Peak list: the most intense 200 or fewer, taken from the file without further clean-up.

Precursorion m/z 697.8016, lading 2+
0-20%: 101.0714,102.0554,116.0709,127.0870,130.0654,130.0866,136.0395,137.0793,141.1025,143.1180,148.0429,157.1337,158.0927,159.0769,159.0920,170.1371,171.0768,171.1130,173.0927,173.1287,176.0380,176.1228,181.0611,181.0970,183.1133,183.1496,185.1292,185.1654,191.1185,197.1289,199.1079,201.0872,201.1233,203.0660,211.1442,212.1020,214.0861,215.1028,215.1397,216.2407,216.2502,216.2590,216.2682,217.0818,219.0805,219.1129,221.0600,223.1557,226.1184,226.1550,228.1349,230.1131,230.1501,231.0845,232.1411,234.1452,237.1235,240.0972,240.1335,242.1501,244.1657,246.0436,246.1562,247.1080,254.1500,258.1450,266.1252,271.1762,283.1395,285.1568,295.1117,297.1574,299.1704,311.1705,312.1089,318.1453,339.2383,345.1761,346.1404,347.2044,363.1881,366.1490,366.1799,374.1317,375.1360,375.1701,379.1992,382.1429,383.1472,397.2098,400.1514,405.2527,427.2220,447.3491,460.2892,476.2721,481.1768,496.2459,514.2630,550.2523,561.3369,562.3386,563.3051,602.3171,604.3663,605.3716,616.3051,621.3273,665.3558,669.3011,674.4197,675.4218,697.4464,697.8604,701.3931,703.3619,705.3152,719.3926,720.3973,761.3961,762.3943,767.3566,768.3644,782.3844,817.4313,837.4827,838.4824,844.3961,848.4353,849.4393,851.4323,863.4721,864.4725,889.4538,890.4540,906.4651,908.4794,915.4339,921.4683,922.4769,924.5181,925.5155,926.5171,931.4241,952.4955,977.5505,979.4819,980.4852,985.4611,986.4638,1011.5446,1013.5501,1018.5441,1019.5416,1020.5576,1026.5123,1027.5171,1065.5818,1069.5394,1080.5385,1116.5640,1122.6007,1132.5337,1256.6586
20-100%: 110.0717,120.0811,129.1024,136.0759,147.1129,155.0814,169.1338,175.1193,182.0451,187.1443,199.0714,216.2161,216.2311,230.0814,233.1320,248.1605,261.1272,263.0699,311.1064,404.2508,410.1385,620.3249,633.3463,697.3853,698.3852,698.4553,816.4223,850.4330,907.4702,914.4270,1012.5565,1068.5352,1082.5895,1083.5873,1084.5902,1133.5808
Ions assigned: 120.0811 [immonium F] | 129.1024 [y1-H2O] | 130.0866 [y1-NH3] | 147.1129 [y1] | 199.0714 [b2-CH4SO] | 230.1501 [y2-H2O] | 240.1335 [int. GSL-H2O] | 248.1605 [y2] | 258.1450 [int. GSL] | 263.0699 [b2] | 345.1761 [y3-H2O] | 346.1404 [b3-CH4SO] | 363.1881 [y3] | 366.1490 [int. M[Oxidation]FA] | 366.1799 [int. FAF] | 382.1429 [a3] | 383.1472 [a3 isotope] | 410.1385 [b3] | 476.2721 [y4] | 481.1768 [b4] | 563.3051 [y5] | 602.3171 [y6-H2O] | 620.3249 [y6] | 621.3273 [y6 isotope] | 703.3619 [y7-CH4SO] | 767.3566 [y7] | 768.3644 [y7 isotope] | 850.4330 [y8-CH4SO] | 851.4323 [y8-CH4SO isotope] | 914.4270 [y8] | 915.4339 [y8 isotope] | 921.4683 [y9-CH4SO] | 922.4769 [y9-CH4SO isotope] | 985.4611 [y9] | 986.4638 [y9 isotope] | 1068.5352 [y10-CH4SO] | 1069.5394 [y10-CH4SO isotope] | 1132.5337 [y10]
First choice: DM[Oxidation]FAFM[Oxidation]GSLDTK - 0.99
Monoisotopic mass: 1393.5894 Da
Precursor error: -0.5 ppm
Intensity explained: 26%
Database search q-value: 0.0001
Source protein: BRISC and BRCA1-A complex member 1 (BABAM1, Q9NWV8)
Order not fixed by the main ion series: D1-M2
Probably co-isolated: M[Oxidation]LNGLEDSIGLSK (2+, m/z 696.86): 234.1452 [y2] | 261.1272 [b2] | 375.1701 [b3] | 404.2508 [y4] | 604.3663 [y6] | 719.3926 [y7] | 848.4353 [y8] | 1018.5441 [y10]

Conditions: Experimental condition: material: SDS-PAGE gel band of immunoprecipitate; treatment: immunoprecipitation with monoclonal antibody; extract: antibody pull-down, in-gel digest. The peptides result from digestion with trypsin. Fragmentation used: HCD.